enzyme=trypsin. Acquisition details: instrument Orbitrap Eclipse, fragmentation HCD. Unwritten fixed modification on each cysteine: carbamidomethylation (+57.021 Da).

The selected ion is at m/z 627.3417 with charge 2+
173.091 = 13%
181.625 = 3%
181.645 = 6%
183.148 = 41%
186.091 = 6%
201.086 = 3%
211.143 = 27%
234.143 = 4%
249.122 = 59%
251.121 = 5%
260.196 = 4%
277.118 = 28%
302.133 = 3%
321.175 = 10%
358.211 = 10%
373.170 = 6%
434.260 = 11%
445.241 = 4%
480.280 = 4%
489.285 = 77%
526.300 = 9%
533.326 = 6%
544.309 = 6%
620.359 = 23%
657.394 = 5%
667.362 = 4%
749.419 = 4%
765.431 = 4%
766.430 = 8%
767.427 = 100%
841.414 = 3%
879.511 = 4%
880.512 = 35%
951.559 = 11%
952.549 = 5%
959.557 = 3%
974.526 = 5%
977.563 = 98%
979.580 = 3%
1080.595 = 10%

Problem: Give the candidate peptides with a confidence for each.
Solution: FEPLFSVISSK
Estimated confidence: 0.99
Alternatives: none close

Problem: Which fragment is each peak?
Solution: y2 234.143, y3 321.175, y4 434.260, y5 533.326, y6 620.359, y7 767.427, y8 880.512, y9 977.563, y9²⁺ 489.285, b2 277.118, y7-H2O 749.419, y9-H2O 959.557, y9-H2O²⁺ 480.280, a2 249.122, int PL-CO 183.148, int PL 211.143, int PLF 358.211, int PLFS 445.241, int PLFSV 544.309, int PLFSVI 657.394